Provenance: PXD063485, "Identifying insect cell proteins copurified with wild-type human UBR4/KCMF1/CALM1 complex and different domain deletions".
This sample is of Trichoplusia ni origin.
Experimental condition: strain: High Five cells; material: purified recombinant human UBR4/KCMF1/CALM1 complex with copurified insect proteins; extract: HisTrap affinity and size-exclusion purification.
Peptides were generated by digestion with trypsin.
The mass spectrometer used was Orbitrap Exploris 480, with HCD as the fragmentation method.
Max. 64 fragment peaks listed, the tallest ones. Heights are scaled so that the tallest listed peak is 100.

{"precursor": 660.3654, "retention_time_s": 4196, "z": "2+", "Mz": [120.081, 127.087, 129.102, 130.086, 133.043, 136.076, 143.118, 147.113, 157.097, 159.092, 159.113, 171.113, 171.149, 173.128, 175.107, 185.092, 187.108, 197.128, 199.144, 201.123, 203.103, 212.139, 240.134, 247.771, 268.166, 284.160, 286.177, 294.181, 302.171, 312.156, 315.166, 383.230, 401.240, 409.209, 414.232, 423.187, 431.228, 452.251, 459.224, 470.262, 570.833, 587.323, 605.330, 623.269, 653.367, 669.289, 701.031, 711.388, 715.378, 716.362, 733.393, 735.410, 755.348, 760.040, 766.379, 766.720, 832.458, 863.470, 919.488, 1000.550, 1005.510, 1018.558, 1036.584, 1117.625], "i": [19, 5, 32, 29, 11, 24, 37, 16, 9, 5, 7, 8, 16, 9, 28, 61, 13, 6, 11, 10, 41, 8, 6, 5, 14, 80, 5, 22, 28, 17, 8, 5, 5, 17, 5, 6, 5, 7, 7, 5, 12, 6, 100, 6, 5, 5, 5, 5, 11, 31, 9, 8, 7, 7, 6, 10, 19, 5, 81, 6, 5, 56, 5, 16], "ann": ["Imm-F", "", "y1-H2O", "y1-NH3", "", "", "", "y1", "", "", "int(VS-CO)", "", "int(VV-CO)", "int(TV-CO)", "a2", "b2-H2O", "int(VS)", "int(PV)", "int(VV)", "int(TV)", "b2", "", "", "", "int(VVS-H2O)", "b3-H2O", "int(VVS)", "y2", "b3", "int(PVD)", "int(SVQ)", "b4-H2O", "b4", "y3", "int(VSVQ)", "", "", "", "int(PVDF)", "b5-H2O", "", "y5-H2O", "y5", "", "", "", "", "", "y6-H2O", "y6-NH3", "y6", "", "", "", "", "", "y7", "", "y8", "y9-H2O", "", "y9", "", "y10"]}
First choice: TTVVSVQPVDFK 99%
Molecular formula: C60H98N14O19; Theoretical neutral mass: 1318.7133 Da; Mass error: +2.3 ppm; Intensity explained: 79%; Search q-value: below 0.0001; Taxon: Trichoplusia ni; Residues the ladder does not order: P8-V9